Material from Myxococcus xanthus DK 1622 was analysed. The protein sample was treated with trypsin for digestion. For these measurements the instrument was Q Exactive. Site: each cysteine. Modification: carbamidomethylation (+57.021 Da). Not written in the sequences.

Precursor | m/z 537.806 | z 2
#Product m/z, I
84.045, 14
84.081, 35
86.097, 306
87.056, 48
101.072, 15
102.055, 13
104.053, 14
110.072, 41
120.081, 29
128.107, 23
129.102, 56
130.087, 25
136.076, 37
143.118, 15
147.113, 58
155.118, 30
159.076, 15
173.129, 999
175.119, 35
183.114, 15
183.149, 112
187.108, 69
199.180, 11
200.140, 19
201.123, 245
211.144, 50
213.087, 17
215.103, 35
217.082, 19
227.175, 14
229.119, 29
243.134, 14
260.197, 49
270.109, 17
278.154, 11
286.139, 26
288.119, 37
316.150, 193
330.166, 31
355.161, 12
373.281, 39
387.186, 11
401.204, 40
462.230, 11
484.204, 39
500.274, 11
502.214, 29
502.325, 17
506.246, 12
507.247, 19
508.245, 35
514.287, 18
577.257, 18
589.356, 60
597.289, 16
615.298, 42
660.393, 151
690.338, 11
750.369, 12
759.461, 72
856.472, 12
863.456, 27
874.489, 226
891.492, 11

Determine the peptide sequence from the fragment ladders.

With m/z 537.806 and charge 2+, the precursor has a neutral mass of 1073.597 Da.

Starting from water plus a proton (19.018), the y series reads from the C-terminus:
y1 147.113: +128.095 = K
y2 260.197: +113.084 = L/I
y3 373.281: +113.084 = L/I
y4 502.325: +129.044 = E
y5 589.356: +87.031 = S
y6 660.393: +71.037 = A
y7 759.461: +99.068 = V
y8 874.489: +115.028 = D
End of the y ladder to MH+: 200.12 = a gap that may be L/I + S, or T + V (this step gives no order)

Stepping through the b ions from the N-terminus, beginning from a proton (1.007):
b2 201.123: +200.116 = a gap that may be L/I + S, or T + V (this step gives no order)
b3 316.150: +115.027 = D

Partial sequence: {200.116}DVASELLK. L stands for leucine or isoleucine, which have the same mass.

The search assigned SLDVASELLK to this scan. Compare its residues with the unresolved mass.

SL accounts for the 200.116 gap (calc. 200.116).
The peptide's calculated mass is 1073.597 Da.

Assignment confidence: confident, 99%
Peak annotations: immonium E-H2O (84.045); immonium K-NH3 (84.081); immonium L/I (86.097); immonium E (102.055); y1-H2O (129.102); y1-NH3 (130.087); y1 (147.113); int AS (159.076); a2 (173.129); b2-H2O (183.114); int DV-CO (187.108); int LL-CO (199.180); b2 (201.123); int DV (215.103); int SE (217.082); int LL (227.175); int LD (229.119); int EL (243.134); y2 (260.197); int ASE-H2O (270.109); int DVA (286.139); int ASE (288.119); b3 (316.150); int SEL (330.166); y3 (373.281); int VASE (387.186); int ASEL (401.204); y4 (502.325); y5 (589.356); y6 (660.393); y7 (759.461); y8-H2O (856.472); y8 (874.489)